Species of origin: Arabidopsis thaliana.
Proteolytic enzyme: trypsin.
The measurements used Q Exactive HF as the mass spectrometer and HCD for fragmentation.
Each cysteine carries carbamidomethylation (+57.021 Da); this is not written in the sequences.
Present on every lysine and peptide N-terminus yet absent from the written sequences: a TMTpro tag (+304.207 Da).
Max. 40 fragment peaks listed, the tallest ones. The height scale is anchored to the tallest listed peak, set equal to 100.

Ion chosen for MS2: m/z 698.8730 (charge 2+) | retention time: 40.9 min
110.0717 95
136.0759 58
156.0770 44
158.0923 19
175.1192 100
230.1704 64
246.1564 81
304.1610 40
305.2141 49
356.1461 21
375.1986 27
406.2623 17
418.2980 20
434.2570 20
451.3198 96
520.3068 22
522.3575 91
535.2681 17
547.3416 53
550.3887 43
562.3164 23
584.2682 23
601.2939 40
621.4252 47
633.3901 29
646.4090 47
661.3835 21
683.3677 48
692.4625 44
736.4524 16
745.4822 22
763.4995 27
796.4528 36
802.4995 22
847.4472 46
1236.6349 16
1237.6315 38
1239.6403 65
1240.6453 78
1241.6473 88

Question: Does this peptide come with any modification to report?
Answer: No modifications to list.

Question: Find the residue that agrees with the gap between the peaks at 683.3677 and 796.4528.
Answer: The gap comes to 113.0851. The residue that fits is leucine or isoleucine (L/I), residue mass 113.0841.

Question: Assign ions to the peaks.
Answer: 136.08 -> imm Y; 158.09 -> y1-17; 175.12 -> y1; 246.16 -> y2; 305.21 -> whole tag; 356.15 -> int(PEE); 375.20 -> y3; 520.31 -> b2; 584.27 -> y5-17; 601.29 -> y5; 683.37 -> b3; 796.45 -> b4

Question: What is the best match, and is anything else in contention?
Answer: SQYIPEEAR - high, 99%

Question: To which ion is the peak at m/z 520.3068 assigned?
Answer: m/z 520.3068 is assigned as b2, that is, the first 2 residues (SQ), charge 1+.

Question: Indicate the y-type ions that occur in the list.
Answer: y1, y2, y3 and y5.

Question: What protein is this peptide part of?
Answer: (thale cress) hypothetical protein (AT9943_LOCUS13141, A0A7G2EPX3), residues 406 to 414 (not unique: other genes encoding it, 11).